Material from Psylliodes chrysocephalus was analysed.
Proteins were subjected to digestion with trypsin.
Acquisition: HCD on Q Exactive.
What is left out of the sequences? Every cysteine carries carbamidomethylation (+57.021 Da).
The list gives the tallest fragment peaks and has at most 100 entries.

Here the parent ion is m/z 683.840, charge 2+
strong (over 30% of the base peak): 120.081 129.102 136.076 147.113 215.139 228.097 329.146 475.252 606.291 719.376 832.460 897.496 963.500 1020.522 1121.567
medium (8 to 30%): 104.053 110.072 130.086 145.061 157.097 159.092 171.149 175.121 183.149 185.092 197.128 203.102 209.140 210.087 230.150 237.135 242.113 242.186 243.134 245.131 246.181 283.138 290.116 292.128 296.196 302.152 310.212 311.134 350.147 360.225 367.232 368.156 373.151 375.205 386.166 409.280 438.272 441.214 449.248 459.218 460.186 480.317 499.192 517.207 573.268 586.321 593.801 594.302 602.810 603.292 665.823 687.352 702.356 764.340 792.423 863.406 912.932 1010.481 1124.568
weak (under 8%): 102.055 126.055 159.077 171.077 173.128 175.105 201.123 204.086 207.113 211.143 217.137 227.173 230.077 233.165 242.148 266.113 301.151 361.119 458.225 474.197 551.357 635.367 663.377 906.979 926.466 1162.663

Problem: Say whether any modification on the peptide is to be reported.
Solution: None.

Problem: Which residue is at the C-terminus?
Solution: The residue is lysine (K).

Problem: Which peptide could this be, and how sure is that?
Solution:
- GSTTGMILMDNVK | 0.99

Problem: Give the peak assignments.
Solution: 147.113 -> y1 | 246.181 -> y2 | 360.225 -> y3 | 475.252 -> y4 | 606.291 -> y5 | 719.376 -> y6 | 832.460 -> y7 | 963.500 -> y8 | 1020.522 -> y9 | 1121.567 -> y10 | 145.061 -> b2 | 129.102 -> y1-H2O | 130.086 -> y1-NH3 | 458.225 -> y4-NH3 | 702.356 -> y6-NH3 | 602.810 -> y11-H2O++ | 228.097 -> b3-H2O | 329.146 -> b4-H2O | 386.166 -> b5-H2O | 517.207 -> b6-H2O | 159.077 -> internal TG | 185.092 -> internal TT-H2O | 203.102 -> internal TT | 217.137 -> internal MI-CO | 230.077 -> internal DN | 245.131 -> internal MI | 290.116 -> internal TGM | 302.152 -> internal GMI | 361.119 -> internal MDN | 460.186 -> internal MDNV | 104.053 -> immonium M

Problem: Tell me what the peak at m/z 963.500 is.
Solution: The peak at m/z 963.500 comes from y8, that is, the last 8 residues (MILMDNVK), charge 1+.

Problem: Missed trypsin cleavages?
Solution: Count: 0.

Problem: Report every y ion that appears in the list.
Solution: y1, y2, y3, y4, y5, y6, y7, y8, y9 and y10.